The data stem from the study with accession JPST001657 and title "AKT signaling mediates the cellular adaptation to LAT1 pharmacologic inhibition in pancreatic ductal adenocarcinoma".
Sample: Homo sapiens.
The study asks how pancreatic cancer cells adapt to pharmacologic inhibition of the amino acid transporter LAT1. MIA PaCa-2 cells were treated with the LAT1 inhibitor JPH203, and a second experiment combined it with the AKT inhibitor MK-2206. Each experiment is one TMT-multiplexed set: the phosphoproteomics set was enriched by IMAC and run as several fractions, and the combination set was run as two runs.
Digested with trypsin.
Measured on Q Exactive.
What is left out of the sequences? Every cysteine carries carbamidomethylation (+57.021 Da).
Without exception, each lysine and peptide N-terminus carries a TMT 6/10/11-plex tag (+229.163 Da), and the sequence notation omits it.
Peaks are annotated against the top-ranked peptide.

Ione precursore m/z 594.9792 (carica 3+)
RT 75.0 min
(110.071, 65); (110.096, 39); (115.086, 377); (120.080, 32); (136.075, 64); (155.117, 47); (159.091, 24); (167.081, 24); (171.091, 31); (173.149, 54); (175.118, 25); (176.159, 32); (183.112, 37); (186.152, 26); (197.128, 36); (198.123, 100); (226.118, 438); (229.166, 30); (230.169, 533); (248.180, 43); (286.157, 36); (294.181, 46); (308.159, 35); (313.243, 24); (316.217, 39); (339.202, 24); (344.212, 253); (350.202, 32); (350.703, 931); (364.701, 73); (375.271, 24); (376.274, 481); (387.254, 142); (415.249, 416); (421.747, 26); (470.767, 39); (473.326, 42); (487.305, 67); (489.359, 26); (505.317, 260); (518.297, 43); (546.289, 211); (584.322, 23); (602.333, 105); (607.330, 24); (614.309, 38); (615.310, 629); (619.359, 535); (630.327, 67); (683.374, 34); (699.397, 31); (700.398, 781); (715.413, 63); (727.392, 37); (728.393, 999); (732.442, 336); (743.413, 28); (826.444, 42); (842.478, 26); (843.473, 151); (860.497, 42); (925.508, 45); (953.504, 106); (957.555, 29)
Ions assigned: [(376.274, "y1 +K"), (505.317, "y2 +E"), (619.359, "y3 +N"), (732.442, "y4 +L"), (860.497, "y5 +Q"), (957.555, "y6 +P"), (344.212, "b1 +N"), (415.249, "b2 +A"), (546.289, "b3 +M"), (487.305, "y2-H2O"), (602.333, "y3-NH3"), (715.413, "y4-NH3"), (843.473, "y5-NH3"), (421.747, "y5-H2O++"), (470.767, "y6-NH3++"), (615.310, "b4-H3PO4"), (728.393, "b5-H3PO4"), (953.504, "b7-H3PO4"), (316.217, "a1"), (387.254, "a2"), (518.297, "a3"), (198.123, "internal PQ-CO"), (226.118, "internal PQ"), (339.202, "internal LPQ"), (230.169, "intact tag")]
Candidate: NAMS(ph)LPQLNEK (prob. 99%)
Modified residues: phosphorylation on S4
Theoretical neutral mass: 1781.9153 Da
Error: +0.3 ppm
Order not fixed by the main ion series: S4-L5